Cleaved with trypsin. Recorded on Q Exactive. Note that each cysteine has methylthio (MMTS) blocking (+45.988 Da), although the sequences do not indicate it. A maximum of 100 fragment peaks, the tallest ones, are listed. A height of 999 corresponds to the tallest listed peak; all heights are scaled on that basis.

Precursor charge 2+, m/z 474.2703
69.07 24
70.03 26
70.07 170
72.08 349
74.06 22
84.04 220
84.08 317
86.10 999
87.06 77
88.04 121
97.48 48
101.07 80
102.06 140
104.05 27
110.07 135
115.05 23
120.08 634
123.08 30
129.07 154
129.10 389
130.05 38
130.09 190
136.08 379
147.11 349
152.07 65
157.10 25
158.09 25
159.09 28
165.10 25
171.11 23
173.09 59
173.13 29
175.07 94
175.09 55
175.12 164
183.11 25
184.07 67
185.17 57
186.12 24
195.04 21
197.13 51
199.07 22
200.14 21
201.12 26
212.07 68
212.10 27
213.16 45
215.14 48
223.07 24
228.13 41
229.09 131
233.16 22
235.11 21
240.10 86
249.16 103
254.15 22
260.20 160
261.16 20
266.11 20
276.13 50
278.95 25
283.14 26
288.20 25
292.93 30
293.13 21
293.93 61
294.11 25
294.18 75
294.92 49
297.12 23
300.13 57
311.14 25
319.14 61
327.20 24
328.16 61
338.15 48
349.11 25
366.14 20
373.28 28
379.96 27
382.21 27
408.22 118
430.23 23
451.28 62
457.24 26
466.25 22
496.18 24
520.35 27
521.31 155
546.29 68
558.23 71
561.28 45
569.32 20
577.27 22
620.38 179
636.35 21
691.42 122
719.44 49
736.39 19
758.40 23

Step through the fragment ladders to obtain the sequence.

The precursor ion at m/z 474.2703 carries charge 2+, so its neutral mass is 946.526 Da.

y series, read from the C-terminus, starting from water plus a proton (19.018):
y1 147.11: +128.09 = K
y2 294.18: +147.07 = F
y3 408.22: +114.04 = N
y4 521.31: +113.09 = L/I
y5 620.38: +99.07 = V
y6 719.44: +99.06 = V
From the last y ion to the whole peptide (MH+): 228.09 = perhaps D + L/I, or E + V, or M + P, or N + N (order unknown)

Here is the b series, read from the N-terminus and starting from a proton (1.007):
b2 229.09: +228.08 = perhaps M + P, or N + N (order unknown)
b3 328.16: +99.07 = V

These steps get as far as {228.08}VVLNFK, leaving the gaps open. L = Leu or Ile.

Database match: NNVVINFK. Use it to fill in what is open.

NN weighs 228.086, for the gap of 228.08.
Its calculated mass is 946.524 Da, and the precursor gives 946.526.

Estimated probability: 0.99
Explained peaks: 72.08 -> Imm-V; 84.08 -> Imm-K-NH3; 86.10 -> Imm-L/I; 87.06 -> a1; 120.08 -> Imm-F; 129.10 -> y1-H2O; 130.09 -> y1-NH3; 147.11 -> y1; 185.17 -> internal-VI-CO; 200.14 -> internal-IN-CO; 212.07 -> b2-NH3; 213.16 -> internal-VI; 228.13 -> internal-IN; 229.09 -> b2; 261.16 -> y4²⁺; 294.18 -> y2; 311.14 -> b3-NH3; 327.20 -> internal-VIN; 328.16 -> b3; 408.22 -> y3; 521.31 -> y4; 620.38 -> y5; 636.35 -> b6-H2O; 719.44 -> y6